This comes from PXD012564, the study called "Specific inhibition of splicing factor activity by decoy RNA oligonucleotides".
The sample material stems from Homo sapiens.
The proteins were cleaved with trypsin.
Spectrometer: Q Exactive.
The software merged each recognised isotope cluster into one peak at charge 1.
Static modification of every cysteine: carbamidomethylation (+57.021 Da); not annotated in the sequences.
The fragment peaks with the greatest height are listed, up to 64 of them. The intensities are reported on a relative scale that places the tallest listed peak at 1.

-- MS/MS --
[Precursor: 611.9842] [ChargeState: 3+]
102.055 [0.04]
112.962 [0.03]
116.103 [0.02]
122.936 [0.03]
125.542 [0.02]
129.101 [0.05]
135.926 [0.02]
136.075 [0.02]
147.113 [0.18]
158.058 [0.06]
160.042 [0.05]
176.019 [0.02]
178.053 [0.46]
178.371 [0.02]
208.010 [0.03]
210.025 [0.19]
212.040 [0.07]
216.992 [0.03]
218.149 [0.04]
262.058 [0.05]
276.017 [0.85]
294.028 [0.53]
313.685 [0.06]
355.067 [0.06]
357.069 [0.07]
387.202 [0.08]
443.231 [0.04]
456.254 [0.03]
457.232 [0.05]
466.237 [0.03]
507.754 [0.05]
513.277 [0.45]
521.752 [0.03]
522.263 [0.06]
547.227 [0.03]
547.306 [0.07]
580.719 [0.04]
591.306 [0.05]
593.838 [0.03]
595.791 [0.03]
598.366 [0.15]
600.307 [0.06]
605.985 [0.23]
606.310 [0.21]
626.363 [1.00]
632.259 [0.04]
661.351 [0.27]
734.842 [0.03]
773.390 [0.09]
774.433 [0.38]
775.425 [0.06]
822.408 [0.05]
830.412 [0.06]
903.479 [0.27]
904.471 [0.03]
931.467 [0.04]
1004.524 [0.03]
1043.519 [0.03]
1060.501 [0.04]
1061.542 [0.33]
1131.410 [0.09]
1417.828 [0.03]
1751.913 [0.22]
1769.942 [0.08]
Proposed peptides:
1. LQM(+15.99)AIEASAESLASLQR [60%]
2. something else [40%]
Observed mass: 1832.931 Da
Marked peaks: 102.06 -> Imm-E; 605.99 -> prec-H2O+++; 606.31 -> prec-NH3+++; 773.39 -> b7; 774.43 -> y7; 903.48 -> y8; 931.47 -> b9; 1060.50 -> b10; 1061.54 -> y10